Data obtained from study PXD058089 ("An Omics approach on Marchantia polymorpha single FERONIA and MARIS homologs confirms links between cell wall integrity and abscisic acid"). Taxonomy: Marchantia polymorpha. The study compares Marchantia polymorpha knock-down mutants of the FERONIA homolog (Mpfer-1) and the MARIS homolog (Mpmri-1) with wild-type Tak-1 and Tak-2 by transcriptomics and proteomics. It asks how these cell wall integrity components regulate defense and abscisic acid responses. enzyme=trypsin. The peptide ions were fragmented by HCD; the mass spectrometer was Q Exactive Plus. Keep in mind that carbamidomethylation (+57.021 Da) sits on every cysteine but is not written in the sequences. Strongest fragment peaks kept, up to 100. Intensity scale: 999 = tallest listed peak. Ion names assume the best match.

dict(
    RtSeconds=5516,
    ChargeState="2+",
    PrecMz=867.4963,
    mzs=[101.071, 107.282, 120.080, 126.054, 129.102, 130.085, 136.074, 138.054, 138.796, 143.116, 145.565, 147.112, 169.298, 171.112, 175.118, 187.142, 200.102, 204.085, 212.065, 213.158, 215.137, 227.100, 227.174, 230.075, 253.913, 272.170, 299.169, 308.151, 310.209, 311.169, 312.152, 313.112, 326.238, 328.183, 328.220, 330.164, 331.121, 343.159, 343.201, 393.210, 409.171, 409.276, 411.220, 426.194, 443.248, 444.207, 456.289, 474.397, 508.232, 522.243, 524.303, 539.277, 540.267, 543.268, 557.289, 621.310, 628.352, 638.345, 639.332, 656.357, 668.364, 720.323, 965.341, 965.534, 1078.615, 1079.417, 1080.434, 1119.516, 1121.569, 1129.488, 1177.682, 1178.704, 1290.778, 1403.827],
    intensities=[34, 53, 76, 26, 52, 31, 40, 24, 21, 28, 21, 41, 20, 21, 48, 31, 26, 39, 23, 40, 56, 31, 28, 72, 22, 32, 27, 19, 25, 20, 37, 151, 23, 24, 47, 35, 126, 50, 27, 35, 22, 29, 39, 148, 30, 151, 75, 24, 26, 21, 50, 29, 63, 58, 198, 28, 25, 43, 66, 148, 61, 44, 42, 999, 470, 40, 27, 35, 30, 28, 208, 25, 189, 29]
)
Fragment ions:
- y1 +R, 175.118
- y2 +P, 272.170
- y3 +A, 343.201
- y4 +L, 456.289
- y6 +PD, 668.364
- y9 +PTV, 965.534
- y10 +L, 1078.615
- y11 +V, 1177.682
- y12 +L, 1290.778
- b2 +ND, 230.075
- b3 +T, 331.121
- b4 +I, 444.207
- b5 +L, 557.289
- b6 +V, 656.357
- b2-H2O, 212.065
- b3-H2O, 313.112
- b4-H2O, 426.194
- b5-H2O, 539.277
- b5-NH3, 540.267
- b6-H2O, 638.345
- b6-NH3, 639.332
- internal TI-CO, 187.142
- internal LV, 213.158
- internal TI, 215.137
- internal IL, 227.174
- internal VLP, 310.209
- internal VPD, 312.152
- internal TIL, 328.220
- internal DTI, 330.164
- internal DTIL, 443.248
Best match: NDTILVLPTVPDLAPR
Estimated confidence: 0.99
Modifications: none
Calculated mass: 1732.9723 Da
Intensity explained: 72%